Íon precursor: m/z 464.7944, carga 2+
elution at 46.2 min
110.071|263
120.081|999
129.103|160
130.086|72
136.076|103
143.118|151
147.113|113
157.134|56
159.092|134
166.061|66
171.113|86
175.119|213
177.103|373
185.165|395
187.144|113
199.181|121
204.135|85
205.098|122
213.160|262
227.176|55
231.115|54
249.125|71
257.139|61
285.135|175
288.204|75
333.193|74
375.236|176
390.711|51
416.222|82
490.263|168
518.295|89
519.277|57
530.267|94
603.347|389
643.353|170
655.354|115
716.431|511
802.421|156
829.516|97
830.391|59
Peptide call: VLILDSIR - secure
Modifications: none
Formula: C42H77N11O12
Calculated mass: 927.5753 Da
Mass error: -1.2 ppm
Bonds covered: 7 of 7
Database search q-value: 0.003
Matched peaks:
y1: 175.119
a2: 185.165
b2: 213.160
y2: 288.204
y3: 375.236
y4: 490.263
y5: 603.347
y6: 716.431
y7: 829.516

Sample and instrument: Proteolysis was carried out with trypsin. Fragmented by HCD.